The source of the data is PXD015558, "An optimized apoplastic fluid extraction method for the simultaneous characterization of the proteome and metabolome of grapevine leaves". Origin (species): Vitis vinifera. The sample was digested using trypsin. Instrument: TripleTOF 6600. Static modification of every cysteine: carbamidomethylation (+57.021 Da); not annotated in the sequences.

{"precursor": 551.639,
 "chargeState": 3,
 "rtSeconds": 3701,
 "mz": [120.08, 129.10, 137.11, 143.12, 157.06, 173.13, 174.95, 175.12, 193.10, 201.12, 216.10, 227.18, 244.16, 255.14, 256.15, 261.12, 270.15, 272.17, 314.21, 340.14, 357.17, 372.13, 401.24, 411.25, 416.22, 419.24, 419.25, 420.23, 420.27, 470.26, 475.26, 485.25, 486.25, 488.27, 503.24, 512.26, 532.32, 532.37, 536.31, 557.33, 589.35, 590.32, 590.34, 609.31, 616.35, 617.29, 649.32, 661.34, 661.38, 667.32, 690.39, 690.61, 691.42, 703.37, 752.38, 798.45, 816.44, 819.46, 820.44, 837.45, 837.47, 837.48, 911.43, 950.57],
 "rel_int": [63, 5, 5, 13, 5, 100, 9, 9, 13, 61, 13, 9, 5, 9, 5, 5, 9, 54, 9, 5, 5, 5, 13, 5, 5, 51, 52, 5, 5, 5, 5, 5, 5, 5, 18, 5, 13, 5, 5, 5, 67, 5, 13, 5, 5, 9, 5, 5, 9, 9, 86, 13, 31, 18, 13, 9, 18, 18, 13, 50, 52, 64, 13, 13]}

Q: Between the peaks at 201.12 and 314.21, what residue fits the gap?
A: The gap is 113.09, which matches leucine or isoleucine (L/I), residue mass 113.08.

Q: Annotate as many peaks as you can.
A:
y1: 175.12
y2: 272.17
y3: 419.24
y4: 532.32
y5: 589.35
y6: 690.39
y7: 837.47
y8: 950.57
b2: 201.12
b3: 314.21
b4: 401.24
b5: 488.27
b7: 703.37
b8: 816.44
y2-NH3: 255.14
y7-H2O: 819.46
y7-NH3: 820.44
y12-H2O++: 661.34
b5-H2O: 470.26
b8-H2O: 798.45
a2: 173.13
int. SQ: 216.10
int. LL: 227.18
int. SSQI: 416.22
imm. F: 120.08

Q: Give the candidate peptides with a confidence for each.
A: SLLSSSQIFTGIFPR
Assignment confidence: 99%
Alternative assignments: none close

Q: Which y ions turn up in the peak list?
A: y1, y2, y3, y4, y5, y6, y7 and y8.

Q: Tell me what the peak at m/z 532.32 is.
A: m/z 532.32 = y4; the last 4 residues (IFPR), charge 1+.

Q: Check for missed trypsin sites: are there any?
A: No missed cleavages.

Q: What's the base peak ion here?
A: m/z 173.13 is identified as a2, representing the first 2 residues (SL), charge 1+, minus CO.